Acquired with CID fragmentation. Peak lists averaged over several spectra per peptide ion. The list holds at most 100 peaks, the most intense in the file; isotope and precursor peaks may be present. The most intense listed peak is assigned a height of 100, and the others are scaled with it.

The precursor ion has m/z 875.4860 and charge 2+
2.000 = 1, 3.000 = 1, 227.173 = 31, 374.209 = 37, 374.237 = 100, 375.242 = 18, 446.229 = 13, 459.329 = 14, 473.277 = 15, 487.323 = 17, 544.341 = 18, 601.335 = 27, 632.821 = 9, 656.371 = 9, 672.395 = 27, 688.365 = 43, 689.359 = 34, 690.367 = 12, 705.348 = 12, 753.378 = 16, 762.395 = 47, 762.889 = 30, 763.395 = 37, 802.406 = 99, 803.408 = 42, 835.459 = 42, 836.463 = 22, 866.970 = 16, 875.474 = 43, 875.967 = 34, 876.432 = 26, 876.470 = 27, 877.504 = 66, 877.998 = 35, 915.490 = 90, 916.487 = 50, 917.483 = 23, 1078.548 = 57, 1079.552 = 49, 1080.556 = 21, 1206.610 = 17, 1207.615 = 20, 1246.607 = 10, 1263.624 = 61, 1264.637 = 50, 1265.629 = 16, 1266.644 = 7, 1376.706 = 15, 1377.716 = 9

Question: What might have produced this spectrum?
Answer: IIFIGQYINSQVAQR, probability 0.99

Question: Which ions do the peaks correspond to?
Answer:
  227.173 b2+
  374.209 y3+
  374.237 b3+
  375.242 b3+ isotope
  446.229 int FIGQ
  459.329 a4+
  473.277 y4+
  487.323 b4+
  544.341 b5+
  601.335 y5+
  672.395 b6+
  688.365 y6+
  689.359 y6+ isotope
  690.367 y6+ 2nd isotope
  753.378 y13-H2O++
  762.395 y13++
  762.889 y13++ isotope
  763.395 y13++ 2nd isotope
  802.406 y7+
  803.408 y7+ isotope
  835.459 b7+
  836.463 b7+ isotope
  866.970 prec-NH3++
  875.474 prec++
  875.967 prec++ isotope
  876.470 prec++ 2nd isotope
  915.490 y8+
  916.487 y8+ isotope
  917.483 y8+ 2nd isotope
  1078.548 y9+
  1079.552 y9+ isotope
  1080.556 y9+ 2nd isotope
  1206.610 y10+
  1207.615 y10+ isotope
  1246.607 y11-NH3+
  1263.624 y11+
  1264.637 y11+ isotope
  1265.629 y11+ 2nd isotope
  1266.644 y11+ 3rd isotope

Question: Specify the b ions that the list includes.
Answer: b2, b3, b4, b5, b6 and b7.

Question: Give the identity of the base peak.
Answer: The peak at m/z 374.237 is assigned to b3+, which represents the first 3 residues (IIF), charge 1+.

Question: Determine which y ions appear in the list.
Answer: y3, y4, y5, y6, y7, y8, y9, y10, y11 and y13.

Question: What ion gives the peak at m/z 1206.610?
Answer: The ion y10+ gives the peak at m/z 1206.610; it corresponds to the last 10 residues (QYINSQVAQR), charge 1+.